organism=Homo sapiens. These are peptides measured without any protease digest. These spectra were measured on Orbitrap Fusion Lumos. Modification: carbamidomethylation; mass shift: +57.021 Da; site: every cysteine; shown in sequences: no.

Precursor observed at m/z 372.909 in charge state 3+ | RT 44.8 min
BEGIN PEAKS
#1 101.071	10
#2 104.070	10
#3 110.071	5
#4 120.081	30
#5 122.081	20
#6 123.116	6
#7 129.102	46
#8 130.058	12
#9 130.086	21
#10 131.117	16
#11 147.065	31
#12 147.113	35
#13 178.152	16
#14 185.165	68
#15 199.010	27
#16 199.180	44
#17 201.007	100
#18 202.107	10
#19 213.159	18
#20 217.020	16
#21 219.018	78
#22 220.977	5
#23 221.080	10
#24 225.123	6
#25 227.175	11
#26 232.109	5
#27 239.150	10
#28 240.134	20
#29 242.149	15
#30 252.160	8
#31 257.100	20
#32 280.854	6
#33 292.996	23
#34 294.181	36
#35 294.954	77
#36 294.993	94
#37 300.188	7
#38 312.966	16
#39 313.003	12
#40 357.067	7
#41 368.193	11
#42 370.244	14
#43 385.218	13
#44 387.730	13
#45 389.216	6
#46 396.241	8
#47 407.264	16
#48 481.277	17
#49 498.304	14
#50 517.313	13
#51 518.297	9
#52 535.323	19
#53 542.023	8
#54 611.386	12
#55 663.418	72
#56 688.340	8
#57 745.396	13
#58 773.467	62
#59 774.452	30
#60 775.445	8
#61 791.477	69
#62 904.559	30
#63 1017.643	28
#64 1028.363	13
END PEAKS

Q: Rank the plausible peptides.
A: VLIQKQIFK
P(correct): 0.99
Close rivals: -

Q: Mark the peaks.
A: y5 663.418, y6 791.477, a2 185.165, y1-H2O 129.102, y2 294.181, y1 147.113, imm. F 120.081, y6-NH3 774.452, y7 904.559, y8 1017.643, y1-NH3 130.086, y4 535.323, b2 213.159, y3 407.264, int. IQKQ 498.304, int. IQK 370.244, y6-NH3++ 387.730, y4-H2O 517.313, int. QKQ 385.218, imm. Q 101.071, y4-NH3 518.297, y6++ 396.241, int. QIF 389.216

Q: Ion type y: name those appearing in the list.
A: y1, y2, y3, y4, y5, y6, y7 and y8.

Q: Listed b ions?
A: b2.